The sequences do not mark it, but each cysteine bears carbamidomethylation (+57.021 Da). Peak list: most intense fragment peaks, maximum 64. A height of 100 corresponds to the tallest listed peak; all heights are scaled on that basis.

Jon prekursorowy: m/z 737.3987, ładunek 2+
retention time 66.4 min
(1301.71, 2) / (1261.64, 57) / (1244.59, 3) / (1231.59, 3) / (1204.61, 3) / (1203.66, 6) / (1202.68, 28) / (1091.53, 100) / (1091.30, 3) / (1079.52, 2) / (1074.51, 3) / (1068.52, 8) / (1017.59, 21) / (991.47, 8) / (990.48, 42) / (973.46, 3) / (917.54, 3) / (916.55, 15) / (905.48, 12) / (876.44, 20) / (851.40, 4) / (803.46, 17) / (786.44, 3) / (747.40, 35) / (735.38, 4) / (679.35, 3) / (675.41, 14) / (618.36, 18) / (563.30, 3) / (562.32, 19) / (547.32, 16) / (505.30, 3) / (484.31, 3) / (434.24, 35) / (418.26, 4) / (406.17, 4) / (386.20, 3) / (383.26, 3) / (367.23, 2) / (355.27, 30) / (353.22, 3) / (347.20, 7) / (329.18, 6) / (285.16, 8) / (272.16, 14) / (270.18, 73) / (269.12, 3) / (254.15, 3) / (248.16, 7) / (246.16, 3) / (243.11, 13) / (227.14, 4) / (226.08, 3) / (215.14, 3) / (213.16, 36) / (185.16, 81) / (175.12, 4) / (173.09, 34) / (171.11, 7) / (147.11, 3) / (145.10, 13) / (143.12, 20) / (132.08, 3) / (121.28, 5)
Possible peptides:
* VIGITNEEAISTAR 99%
Precursor mass error: -0.4 ppm; Explained intensity: 64%; Bond coverage: 11 of 13; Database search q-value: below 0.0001; Neutral mass: 1472.783 Da
Fragment matches: int(IG-CO) = 143.12 | int(IG) = 171.11 | y_1 = 175.12 | a_2 = 185.16 | b_2 = 213.16 | int(IT) = 215.14 | y_2 = 246.16 | b_3 = 270.18 | y_3 = 347.20 | a_4 = 355.27 | b_4 = 383.26 | int(GITN) = 386.20 | y_4 = 434.24 | b_5 = 484.31 | y_6 = 618.36 | y_13-NH3++ = 679.35 | y_7 = 747.40 | y_8 = 876.44 | y_9-NH3 = 973.46 | y_9 = 990.48 | y_10-NH3 = 1074.51 | y_10 = 1091.53 | y_11 = 1204.61 | y_12 = 1261.64
Likely also present: TAVGQTIQIGSGITK (2+), giving y_1 = 147.11 | b_2 = 173.09 | y_2 = 248.16 | b_3 = 272.16 | b_4 = 329.18 | y_4 = 418.26 | y_5 = 505.30 | y_6 = 562.32 | y_7 = 675.41 | y_8 = 803.46 | y_9 = 916.55 | y_10 = 1017.59 | y_12 = 1202.68

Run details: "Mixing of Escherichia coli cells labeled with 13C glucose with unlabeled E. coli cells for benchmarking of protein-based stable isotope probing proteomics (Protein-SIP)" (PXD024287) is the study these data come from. organism=Escherichia coli. The sample: strain: K-12; material: cell pellet; medium: M9 minimal medium with glucose. Protein cleavage by trypsin. The measurements used Q Exactive Plus as the mass spectrometer and HCD for fragmentation.